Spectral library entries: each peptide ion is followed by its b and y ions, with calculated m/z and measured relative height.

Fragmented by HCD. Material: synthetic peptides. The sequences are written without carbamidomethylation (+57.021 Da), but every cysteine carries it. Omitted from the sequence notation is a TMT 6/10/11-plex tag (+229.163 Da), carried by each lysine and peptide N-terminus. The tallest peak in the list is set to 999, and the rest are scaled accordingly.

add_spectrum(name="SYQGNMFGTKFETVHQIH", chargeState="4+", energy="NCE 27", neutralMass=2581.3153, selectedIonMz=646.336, peak_mz=np.array([156.077, 267.643, 269.161, 397.219, 480.266, 490.275, 509.282, 534.278, 558.305, 601.985, 608.324, 633.347, 640.000, 665.346, 684.385, 729.375, 734.394, 734.909, 763.420, 772.061, 779.389, 786.916, 836.954, 863.437, 902.474, 910.429, 1010.505]), intensity=np.array([571, 41, 61, 41, 184, 61, 61, 143, 122, 61, 204, 61, 143, 224, 143, 41, 102, 102, 999, 41, 734, 82, 550, 61, 102, 326, 82]), ann=["y1", "y4++", "y2", "y3", "b2", "y10+++", "y11+++", "y4", "y12+++", "y13+++", "b3", "y5", "y14+++", "b4", "y9++", "b15+++", "y6", "y10++", "y11++", "b16+++", "b5", "b10++", "y12++", "y7", "y13++", "b6", "y8"])

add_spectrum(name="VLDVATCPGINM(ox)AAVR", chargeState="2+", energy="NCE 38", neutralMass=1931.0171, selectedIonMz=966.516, peak_mz=np.array([175.119, 274.187, 329.239, 345.224, 416.262, 442.323, 557.350, 656.418, 727.455, 828.503, 944.498, 988.534, 1142.608, 1255.692, 1276.614, 1375.682]), intensity=np.array([300, 40, 649, 60, 120, 230, 999, 220, 190, 100, 30, 110, 70, 30, 10, 10]), ann=["y1", "y2", "b1", "y3", "y4", "b2", "b3", "b4", "b5", "b6", "y9", "b7", "b9", "b10", "y12", "y13"])

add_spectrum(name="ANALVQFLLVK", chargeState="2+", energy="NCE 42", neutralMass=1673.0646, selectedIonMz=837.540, peak_mz=np.array([301.207, 376.276, 415.250, 475.344, 486.287, 588.428, 599.371, 698.440, 701.512, 826.498, 848.581, 973.567, 1086.651]), intensity=np.array([400, 929, 559, 529, 999, 250, 939, 599, 150, 649, 150, 400, 200]), ann=["b1", "y1", "b2", "y2", "b3", "y3", "b4", "b5", "y4", "b6", "y5", "b7", "b8"])

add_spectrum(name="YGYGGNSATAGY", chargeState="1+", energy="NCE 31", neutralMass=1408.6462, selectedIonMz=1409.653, peak_mz=np.array([393.234, 450.255, 613.318, 670.340, 727.361, 841.404, 928.436, 999.473, 1017.427, 1100.521, 1171.558, 1228.580]), intensity=np.array([380, 410, 509, 410, 300, 719, 879, 999, 70, 889, 569, 340]), ann=["b1", "b2", "b3", "b4", "b5", "b6", "b7", "b8", "y11", "b9", "b10", "b11"])

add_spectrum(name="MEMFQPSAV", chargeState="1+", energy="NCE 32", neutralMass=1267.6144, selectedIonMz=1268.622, peak_mz=np.array([361.211, 373.208, 490.253, 501.267, 621.294, 768.362, 896.421, 993.474, 1080.506, 1151.543]), intensity=np.array([160, 100, 480, 10, 579, 699, 999, 20, 90, 40]), ann=["b1", "y4", "b2", "y5", "b3", "b4", "b5", "b6", "b7", "b8"])

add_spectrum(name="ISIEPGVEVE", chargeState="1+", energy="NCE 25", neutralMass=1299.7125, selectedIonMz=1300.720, peak_mz=np.array([343.254, 430.286, 543.370, 629.314, 672.413, 758.357, 769.466, 826.487, 925.556, 958.473, 1054.598, 1153.667]), intensity=np.array([90, 70, 180, 270, 999, 40, 30, 40, 160, 20, 140, 160]), ann=["b1", "b2", "b3", "y6", "b4", "y7", "b5", "b6", "b7", "y9", "b8", "b9"])